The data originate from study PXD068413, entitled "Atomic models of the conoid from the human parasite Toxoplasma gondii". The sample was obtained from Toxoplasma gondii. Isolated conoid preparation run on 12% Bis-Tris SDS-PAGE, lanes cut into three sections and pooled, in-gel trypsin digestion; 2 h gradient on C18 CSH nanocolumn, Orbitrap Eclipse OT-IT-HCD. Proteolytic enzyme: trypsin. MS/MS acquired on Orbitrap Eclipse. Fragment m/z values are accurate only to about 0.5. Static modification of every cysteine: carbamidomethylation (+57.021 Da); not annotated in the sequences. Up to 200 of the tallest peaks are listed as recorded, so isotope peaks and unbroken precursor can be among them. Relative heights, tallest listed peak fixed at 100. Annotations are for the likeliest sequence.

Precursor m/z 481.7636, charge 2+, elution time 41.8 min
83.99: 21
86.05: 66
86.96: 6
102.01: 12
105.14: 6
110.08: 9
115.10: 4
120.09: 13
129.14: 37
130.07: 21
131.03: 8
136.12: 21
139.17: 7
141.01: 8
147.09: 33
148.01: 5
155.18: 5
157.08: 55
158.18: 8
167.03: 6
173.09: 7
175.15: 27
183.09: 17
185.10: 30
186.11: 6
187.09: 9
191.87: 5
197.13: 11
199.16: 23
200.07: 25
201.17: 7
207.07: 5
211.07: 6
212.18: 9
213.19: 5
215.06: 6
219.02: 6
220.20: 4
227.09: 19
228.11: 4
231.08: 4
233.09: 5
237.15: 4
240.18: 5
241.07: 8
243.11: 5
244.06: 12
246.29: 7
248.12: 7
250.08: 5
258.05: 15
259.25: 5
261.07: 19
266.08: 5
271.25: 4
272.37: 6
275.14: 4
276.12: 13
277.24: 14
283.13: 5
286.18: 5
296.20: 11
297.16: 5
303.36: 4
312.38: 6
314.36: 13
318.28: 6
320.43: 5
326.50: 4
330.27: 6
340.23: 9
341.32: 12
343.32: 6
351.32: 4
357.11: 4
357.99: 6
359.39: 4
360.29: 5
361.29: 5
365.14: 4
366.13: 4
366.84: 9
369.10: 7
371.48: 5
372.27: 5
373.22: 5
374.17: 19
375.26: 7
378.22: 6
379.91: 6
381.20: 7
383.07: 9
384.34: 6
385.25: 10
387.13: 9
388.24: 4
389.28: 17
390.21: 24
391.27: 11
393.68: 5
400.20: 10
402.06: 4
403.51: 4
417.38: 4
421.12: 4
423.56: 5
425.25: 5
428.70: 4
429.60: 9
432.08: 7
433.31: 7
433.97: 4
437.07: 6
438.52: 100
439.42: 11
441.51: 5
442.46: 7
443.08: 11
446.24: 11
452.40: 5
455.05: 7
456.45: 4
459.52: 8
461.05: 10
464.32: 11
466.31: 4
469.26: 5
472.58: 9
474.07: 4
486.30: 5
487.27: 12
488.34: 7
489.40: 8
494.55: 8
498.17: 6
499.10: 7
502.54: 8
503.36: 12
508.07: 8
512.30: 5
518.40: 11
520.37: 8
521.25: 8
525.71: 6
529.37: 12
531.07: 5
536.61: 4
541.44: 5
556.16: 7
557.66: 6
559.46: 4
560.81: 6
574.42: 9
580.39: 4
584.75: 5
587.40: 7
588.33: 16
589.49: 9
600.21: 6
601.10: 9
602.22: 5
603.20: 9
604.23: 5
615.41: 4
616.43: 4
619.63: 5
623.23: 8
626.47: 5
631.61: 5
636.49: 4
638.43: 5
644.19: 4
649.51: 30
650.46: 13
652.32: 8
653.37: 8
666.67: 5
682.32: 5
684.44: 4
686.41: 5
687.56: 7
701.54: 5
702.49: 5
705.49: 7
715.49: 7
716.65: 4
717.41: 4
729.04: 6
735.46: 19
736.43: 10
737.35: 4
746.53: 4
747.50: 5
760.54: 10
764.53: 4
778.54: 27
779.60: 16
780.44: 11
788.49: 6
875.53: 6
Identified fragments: 86.05 immonium L/I, 120.09 immonium F, 129.14 y1-H2O, 147.09 y1, 157.08 a2, 185.10 b2, 276.12 y2, 296.20 b3-H2O, 314.36 b3, 389.28 y3, 438.52 y7 2+, 502.54 y4, 574.42 b5, 649.51 y5, 650.46 y5 M+1, 778.54 y6, 779.60 y6 M+1, 875.53 y7
Best candidate: SPEFIIEK
Match confidence: firm
PTMs: none | Formula: C45H71N9O14 | Calculated mass: 961.5120 Da | Share of listed intensity explained: 27% | Cleavages seen: 7 of 7 | Protein match: PH domain-containing protein (TGME49_202120, S8GEJ5) | Protein positions: 1194-1201 | Observed mass: 961.513 Da | Residues whose order the peaks leave open: none